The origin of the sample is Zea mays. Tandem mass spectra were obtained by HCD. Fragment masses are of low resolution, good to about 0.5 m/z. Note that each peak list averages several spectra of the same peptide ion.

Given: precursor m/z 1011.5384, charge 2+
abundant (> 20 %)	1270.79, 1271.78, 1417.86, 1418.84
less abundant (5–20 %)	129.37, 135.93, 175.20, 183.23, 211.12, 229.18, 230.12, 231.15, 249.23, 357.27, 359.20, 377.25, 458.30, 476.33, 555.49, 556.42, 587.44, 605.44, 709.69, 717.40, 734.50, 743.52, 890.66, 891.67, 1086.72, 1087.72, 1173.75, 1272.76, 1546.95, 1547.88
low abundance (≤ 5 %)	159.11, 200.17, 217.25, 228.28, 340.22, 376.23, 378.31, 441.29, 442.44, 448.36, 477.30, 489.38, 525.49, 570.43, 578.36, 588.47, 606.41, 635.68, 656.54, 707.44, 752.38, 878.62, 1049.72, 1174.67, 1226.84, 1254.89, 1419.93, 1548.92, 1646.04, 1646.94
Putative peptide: FTQVEFPSPVFSTPVALR
Assignment confidence: confident
Modified residues: none | Chemical formula: C96H144N22O26 | Monoisotopic mass: 2021.0622 Da | Matched intensity: 68% | Backbone bonds with an ion: 12 of 17 | Order not fixed by the main ion series: F1-T2, P9-V10, P14-L17
Peak labels:
ion	m/z
y1	175.20
y5	555.49
y6	656.54
y7	743.52
y8	890.66
y10	1086.72
y11	1173.75
y12	1270.79
y13	1417.86
y13^2	709.69
y14	1546.95
b2	249.23
b3	377.25
b4	476.33
b5	605.44
b6	752.38
y4-NH3	441.29
b2-H2O	231.15
b3-H2O	359.20
b6-H2O	734.50
a4	448.36
y8 iso1	891.67
y10 iso1	1087.72
y11 iso1	1174.67
y12 iso1	1271.78
y13 iso1	1418.84
y14 iso1	1547.88